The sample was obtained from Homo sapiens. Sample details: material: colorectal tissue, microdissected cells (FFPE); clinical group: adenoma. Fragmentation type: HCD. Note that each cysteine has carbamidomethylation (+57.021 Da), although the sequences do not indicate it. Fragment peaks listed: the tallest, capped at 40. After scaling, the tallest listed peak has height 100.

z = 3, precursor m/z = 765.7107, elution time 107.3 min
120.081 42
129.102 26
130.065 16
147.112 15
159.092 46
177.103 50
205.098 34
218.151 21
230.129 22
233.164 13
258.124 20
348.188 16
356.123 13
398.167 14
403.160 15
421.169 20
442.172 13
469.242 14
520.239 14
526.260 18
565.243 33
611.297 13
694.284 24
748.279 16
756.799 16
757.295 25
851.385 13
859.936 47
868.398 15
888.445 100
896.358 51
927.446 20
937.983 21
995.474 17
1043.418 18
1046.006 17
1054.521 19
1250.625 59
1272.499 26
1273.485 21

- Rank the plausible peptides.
  #1 GFTDVGPENKPVSVQETYEAK: very strong

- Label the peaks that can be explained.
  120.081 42 Imm-F
129.102 26 y1-18
130.065 16 ?
147.112 15 y1
159.092 46 ?
177.103 50 a2
205.098 34 b2
218.151 21 y2
230.129 22 ?
233.164 13 ?
258.124 20 ?
348.188 16 ?
356.123 13 ?
398.167 14 int(GPEN)
403.160 15 b4-18
421.169 20 b4
442.172 13 ?
469.242 14 int(PENK)
520.239 14 b5
526.260 18 ?
565.243 33 ?
611.297 13 y5
694.284 24 ?
748.279 16 ?
756.799 16 ?
757.295 25 ?
851.385 13 y7-17
859.936 47 y15^2+
868.398 15 y7
888.445 100 y16^2+
896.358 51 ?
927.446 20 ?
937.983 21 y17^2+
995.474 17 y18^2+
1043.418 18 ?
1046.006 17 y19^2+
1054.521 19 y9
1250.625 59 y11
1272.499 26 ?
1273.485 21 ?

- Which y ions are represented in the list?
  y1, y2, y5, y7, y9, y11, y15, y16, y17, y18 and y19.